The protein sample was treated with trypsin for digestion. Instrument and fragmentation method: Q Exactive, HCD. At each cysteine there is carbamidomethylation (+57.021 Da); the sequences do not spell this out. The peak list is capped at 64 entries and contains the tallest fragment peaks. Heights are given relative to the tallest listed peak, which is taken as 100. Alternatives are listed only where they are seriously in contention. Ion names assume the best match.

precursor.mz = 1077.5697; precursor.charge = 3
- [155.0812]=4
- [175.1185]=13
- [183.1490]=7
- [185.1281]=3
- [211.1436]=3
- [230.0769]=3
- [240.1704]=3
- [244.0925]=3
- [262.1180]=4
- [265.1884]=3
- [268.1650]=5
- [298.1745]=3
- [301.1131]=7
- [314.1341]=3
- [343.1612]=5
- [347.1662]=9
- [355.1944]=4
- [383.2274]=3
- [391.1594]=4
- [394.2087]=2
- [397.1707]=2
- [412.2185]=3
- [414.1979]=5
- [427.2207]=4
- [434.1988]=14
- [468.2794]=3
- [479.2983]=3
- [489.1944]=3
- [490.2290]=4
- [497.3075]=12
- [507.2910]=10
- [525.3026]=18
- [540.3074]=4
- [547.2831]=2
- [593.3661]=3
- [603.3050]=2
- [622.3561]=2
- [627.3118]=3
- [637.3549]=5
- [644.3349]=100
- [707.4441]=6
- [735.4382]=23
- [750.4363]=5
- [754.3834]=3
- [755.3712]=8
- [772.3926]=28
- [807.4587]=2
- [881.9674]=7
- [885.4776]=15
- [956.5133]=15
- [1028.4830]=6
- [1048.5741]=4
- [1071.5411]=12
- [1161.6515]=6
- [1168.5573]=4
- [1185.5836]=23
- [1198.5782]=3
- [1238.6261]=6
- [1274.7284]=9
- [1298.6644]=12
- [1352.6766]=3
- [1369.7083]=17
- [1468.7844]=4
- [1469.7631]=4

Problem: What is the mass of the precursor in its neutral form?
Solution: Taking the proton mass 1.00728 off the m/z and then multiplying by 3 gives 3229.687 Da.

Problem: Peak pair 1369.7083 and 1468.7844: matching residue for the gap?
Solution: With a residue mass of 99.0684, valine (V) matches the gap of 99.0761.

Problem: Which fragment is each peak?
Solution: y1 at 175.1185, y3 at 347.1662, y4 at 434.1988, y5 at 547.2831, y6 at 644.3349, y7 at 772.3926, y8 at 885.4776, y9 at 956.5133, y10 at 1071.5411, y11 at 1185.5836, y12 at 1298.6644, y13 at 1369.7083, y14 at 1468.7844, b2 at 155.0812, b3 at 268.1650, b4 at 355.1944, b5 at 412.2185, b6 at 525.3026, b7 at 622.3561, b8 at 735.4382, b11 at 1048.5741, b12 at 1161.6515, b13 at 1274.7284, y6-NH3 at 627.3118, y7-H2O at 754.3834, y7-NH3 at 755.3712, y11-NH3 at 1168.5573, y13-NH3 at 1352.6766, b5-H2O at 394.2087, b6-H2O at 507.2910, a3 at 240.1704, a6 at 497.3075, a8 at 707.4441, int. PI-CO at 183.1490, int. AL at 185.1281, int. PI at 211.1436, int. ND at 230.0769, int. NE at 244.0925, int. PIS at 298.1745, int. NDA at 301.1131, int. PSE at 314.1341, int. NEV at 343.1612, int. NEVA at 414.1979, int. LPSE at 427.2207, int. PISGL at 468.2794, int. PLPSEL at 637.3549

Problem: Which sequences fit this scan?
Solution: {"GPISGLPLPSELIGSTNEVALNDALQPLSGDR": "secure"}

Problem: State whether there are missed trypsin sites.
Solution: None.